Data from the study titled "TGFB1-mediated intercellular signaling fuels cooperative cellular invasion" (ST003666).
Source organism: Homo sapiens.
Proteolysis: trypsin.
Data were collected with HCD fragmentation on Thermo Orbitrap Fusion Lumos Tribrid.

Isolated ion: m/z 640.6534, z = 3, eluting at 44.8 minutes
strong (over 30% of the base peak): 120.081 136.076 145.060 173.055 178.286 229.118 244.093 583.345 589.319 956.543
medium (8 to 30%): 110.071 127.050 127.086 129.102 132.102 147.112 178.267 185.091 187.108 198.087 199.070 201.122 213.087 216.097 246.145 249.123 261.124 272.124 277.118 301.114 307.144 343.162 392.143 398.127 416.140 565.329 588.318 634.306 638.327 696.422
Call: DGAGDVAFVKHSTIFENL, 0.90
Modifications: none
Molecular formula: C86H130N22O28
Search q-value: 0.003
Organism: Homo sapiens
Observed mass: 1918.938 Da
Specificity: one end was not made by the enzyme
Order not shown by the fragments: D1-G2, V6-E16
Marked peaks: [(110.07, "Imm-H"), (120.08, "Imm-F"), (132.10, "y1"), (145.06, "a2"), (173.06, "b2"), (216.10, "a3"), (229.12, "y2-NH3"), (244.09, "b3"), (246.15, "y2"), (249.12, "FE-CO internal"), (272.12, "GDV internal"), (277.12, "FE internal"), (301.11, "b4"), (343.16, "AGDV internal"), (398.13, "b5-H2O"), (416.14, "b5"), (634.31, "b13-H2O(2+)")]